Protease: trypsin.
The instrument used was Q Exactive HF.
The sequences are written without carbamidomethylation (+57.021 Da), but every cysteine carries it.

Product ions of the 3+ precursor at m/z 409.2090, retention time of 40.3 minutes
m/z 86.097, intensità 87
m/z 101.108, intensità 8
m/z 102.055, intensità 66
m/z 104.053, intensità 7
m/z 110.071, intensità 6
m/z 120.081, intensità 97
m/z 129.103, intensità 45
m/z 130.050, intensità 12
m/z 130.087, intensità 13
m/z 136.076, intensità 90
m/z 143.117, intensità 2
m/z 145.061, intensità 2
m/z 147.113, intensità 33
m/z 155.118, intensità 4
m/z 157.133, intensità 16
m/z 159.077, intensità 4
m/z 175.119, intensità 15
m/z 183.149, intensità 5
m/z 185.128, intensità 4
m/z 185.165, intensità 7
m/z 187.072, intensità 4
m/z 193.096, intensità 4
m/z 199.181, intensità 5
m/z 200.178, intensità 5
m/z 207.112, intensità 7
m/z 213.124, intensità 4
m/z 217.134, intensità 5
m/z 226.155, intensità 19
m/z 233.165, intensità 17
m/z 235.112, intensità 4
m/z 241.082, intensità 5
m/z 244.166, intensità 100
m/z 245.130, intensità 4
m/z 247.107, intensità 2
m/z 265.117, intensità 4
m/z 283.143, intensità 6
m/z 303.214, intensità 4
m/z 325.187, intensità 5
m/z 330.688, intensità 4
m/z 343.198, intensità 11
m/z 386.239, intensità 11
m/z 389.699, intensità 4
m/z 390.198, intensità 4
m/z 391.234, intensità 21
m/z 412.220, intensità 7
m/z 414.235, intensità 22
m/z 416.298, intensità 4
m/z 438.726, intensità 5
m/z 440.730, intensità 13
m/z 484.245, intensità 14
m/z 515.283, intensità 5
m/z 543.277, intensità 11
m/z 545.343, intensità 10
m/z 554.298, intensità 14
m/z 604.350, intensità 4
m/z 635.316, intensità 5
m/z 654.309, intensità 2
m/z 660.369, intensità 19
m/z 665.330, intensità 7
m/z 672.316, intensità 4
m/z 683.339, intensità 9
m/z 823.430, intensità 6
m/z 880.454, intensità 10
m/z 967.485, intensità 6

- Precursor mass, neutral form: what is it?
  Taking the proton mass 1.00728 off the m/z and then multiplying by 3 gives 1224.605 Da.

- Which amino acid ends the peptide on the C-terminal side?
  K, that is, lysine.

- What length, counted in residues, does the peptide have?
  A total of 10 residues.

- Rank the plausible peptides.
  1) KVDAEEYFPK (prob. 0.99)

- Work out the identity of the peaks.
  y1 at 147.113, y2 at 244.166, y3 at 391.234, y4 at 554.298, y5 at 683.339, b3 at 343.198, b4 at 414.235, b5 at 543.277, b6 at 672.316, y1-H2O at 129.103, y1-NH3 at 130.087, y2-H2O at 226.155, y5-H2O at 665.330, b3-H2O at 325.187, b6-H2O at 654.309, a1 at 101.108, a2 at 200.178, a4 at 386.239, a5 at 515.283, internal-DA-CO at 159.077, internal-DA at 187.072, internal-FP-CO at 217.134, internal-FP at 245.130, Imm-E at 102.055, Imm-F at 120.081, Imm-Y at 136.076